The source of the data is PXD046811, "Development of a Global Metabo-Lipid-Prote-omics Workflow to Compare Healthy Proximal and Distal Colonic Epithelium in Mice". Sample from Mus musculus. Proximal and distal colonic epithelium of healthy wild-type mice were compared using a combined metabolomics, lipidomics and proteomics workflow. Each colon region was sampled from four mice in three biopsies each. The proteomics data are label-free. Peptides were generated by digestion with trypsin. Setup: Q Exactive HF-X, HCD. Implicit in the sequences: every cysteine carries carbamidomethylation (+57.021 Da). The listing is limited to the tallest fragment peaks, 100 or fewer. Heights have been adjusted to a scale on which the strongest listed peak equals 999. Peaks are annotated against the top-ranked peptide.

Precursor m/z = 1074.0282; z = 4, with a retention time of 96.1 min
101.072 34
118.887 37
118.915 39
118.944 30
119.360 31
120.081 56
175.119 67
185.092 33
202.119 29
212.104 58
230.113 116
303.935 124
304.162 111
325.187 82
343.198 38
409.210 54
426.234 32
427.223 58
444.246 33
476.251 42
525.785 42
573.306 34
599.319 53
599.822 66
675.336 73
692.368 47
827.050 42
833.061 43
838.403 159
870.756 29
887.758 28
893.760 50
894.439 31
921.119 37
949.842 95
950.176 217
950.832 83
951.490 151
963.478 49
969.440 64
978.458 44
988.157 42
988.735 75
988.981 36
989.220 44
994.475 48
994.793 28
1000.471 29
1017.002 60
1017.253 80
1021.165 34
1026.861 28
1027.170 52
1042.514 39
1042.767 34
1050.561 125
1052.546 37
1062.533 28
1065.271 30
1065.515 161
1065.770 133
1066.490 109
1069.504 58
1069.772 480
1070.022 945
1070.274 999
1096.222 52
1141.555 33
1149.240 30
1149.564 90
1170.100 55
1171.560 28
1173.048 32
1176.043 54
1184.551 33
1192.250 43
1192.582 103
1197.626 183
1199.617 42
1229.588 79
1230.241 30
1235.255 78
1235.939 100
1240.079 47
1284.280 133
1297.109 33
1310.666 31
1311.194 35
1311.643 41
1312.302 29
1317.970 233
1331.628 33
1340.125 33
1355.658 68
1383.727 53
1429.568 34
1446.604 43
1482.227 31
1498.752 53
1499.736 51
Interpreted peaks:
- 101.07: a1
- 120.08: immonium F
- 175.12: y1
- 202.12: a2
- 212.10: b2-18
- 230.11: b2
- 304.16: y2
- 325.19: b3-18
- 343.20: b3
- 426.23: b4-18
- 427.22: b4-17
- 444.25: b4
- 476.25: y7^2
- 525.79: y8^2
- 573.31: b5-18
- 599.32: y9^2
- 599.82: y9^2+i
- 675.34: y5
- 692.37: y11^2
- 838.40: y6
- 949.84: y25^3
- 950.18: y25^3+i
- 951.49: y7
- 969.44: b17-17^2
- 1050.56: y8
- 1069.77: precursor-17^4
- 1070.02: precursor-17^4+i
- 1070.27: precursor-17^4+2i
- 1149.24: y30^3
- 1170.10: y20^2
- 1176.04: b21-17^2
- 1184.55: b21^2
- 1192.25: y31^3
- 1192.58: y31^3+i
- 1197.63: y9
- 1240.08: b22-17^2
- 1340.13: b24-17^2
- 1383.73: y11
- 1429.57: b12-17
- 1446.60: b12
- 1498.75: y12
Peptide: QTITFQECAHDDARPALPSTQQLSVDSVFVLYNKEER
Posterior probability: 99%
Other contenders: none found
Monoisotopic mass: 4292.0808 Da
Precursor mass error: +0.7 ppm
Cleavages seen: 17 of 36
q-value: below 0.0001
Taxon: Mus musculus
Measured neutral mass: 4292.084 Da